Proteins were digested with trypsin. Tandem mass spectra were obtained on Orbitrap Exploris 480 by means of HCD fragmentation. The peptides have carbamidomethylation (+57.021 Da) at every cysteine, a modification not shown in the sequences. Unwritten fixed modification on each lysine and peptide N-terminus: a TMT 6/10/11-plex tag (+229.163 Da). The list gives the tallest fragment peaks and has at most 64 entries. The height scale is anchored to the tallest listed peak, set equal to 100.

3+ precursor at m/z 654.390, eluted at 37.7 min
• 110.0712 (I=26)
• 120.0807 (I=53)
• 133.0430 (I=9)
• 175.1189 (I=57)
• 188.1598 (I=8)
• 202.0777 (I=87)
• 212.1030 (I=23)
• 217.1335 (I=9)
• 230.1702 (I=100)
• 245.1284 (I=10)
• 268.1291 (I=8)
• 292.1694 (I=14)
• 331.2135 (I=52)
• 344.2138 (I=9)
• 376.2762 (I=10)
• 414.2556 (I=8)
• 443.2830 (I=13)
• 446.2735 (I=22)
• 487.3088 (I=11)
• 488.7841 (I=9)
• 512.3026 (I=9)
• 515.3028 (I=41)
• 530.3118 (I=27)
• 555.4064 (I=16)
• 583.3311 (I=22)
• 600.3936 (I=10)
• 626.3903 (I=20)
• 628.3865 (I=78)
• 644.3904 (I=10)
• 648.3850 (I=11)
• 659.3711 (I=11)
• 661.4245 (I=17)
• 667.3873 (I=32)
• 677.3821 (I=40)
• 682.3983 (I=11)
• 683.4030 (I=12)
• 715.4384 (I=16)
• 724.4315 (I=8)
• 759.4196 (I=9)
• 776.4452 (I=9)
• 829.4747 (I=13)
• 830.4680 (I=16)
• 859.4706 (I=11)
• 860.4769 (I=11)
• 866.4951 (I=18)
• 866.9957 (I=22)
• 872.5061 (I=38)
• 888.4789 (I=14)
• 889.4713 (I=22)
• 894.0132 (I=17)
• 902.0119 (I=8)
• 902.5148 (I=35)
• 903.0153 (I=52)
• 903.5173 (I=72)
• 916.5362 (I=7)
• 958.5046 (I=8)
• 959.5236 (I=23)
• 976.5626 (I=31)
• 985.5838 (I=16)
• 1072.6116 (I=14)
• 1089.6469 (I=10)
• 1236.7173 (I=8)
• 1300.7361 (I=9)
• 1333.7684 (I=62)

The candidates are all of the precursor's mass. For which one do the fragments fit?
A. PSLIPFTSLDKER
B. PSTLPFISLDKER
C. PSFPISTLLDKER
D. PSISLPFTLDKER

It is B, PSTLPFISLDKER.

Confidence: almost certain, 99%
What each peak is:
mz,ion
230.1702,cleaved tag
628.3865,b4+
1333.7684,y9+
175.1189,y1+
120.0807,imm F
331.2135,y3++
515.3028,b3+
872.5061,b6+
667.3873,y9++
976.5626,y6+
894.0132,b12++
661.4245,y3+
985.5838,b7+
648.3850,precursor-H2O+++
487.3088,a3+
1089.6469,y7+
644.3904,y3-NH3+
245.1284,PF internal
600.3936,a4+
759.4196,y4-NH3+
217.1335,PF-CO internal
776.4452,y4+
1300.7361,b10+
488.7841,y6++
414.2556,b2+
1236.7173,y8+